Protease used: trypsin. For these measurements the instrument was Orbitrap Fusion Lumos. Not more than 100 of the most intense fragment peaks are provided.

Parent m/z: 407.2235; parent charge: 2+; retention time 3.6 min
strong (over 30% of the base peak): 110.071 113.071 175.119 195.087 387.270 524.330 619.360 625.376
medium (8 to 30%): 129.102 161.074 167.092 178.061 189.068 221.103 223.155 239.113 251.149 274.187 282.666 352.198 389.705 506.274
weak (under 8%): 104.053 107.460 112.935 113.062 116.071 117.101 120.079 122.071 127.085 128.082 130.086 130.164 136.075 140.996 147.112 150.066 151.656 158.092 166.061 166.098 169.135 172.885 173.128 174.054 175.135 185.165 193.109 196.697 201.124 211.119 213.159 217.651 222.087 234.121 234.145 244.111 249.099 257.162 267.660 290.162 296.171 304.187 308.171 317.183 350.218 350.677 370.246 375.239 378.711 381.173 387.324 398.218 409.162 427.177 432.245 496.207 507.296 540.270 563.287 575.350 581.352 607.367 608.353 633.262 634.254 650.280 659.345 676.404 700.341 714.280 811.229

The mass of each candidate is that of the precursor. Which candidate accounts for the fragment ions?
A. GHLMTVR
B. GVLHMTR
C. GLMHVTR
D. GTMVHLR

A - GHLMTVR.

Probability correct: 99%
Marked peaks: 110.071 (Imm-H), 175.119 (y1), 619.360 (y5), 195.087 (b2), 167.092 (a2), 274.187 (y2), 506.274 (y4), 257.162 (y2-NH3), 158.092 (y1-NH3), 308.171 (b3), 398.218 (p-H2O^2+), 378.711 (y6^2+), 375.239 (y3), 290.162 (b3-H2O), 104.053 (Imm-M)